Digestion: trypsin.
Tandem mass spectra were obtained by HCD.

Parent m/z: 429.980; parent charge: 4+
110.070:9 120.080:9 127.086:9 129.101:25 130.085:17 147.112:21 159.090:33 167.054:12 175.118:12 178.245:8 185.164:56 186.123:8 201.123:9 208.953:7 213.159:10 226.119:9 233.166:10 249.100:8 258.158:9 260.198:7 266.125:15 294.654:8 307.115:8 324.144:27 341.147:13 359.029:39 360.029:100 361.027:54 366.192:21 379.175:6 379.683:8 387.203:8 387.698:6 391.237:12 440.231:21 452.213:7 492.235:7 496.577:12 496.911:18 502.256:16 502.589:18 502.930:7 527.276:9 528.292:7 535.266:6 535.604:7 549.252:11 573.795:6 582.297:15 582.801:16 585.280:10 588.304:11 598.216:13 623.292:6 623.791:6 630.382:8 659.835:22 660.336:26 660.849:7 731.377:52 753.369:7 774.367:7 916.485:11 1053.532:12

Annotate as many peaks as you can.
y1: 147.112
y2: 260.198
y3: 391.237
y6: 731.377
y6^2: 366.192
y8: 916.485
y9: 1053.532
y9^2: 527.276
y11^2: 659.835
y11^3: 440.231
y12^3: 502.256
b2: 213.159
y1-18: 129.101
y1-17: 130.085
y10-18^2: 582.297
y10-17^2: 582.801
a2: 185.164
int. PQD: 341.147
imm H: 110.070
imm W: 159.090
y12^3+i: 502.589
y11^2+i: 660.336

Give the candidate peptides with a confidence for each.
LVWHQHGKPQDMLK (confident, 99%)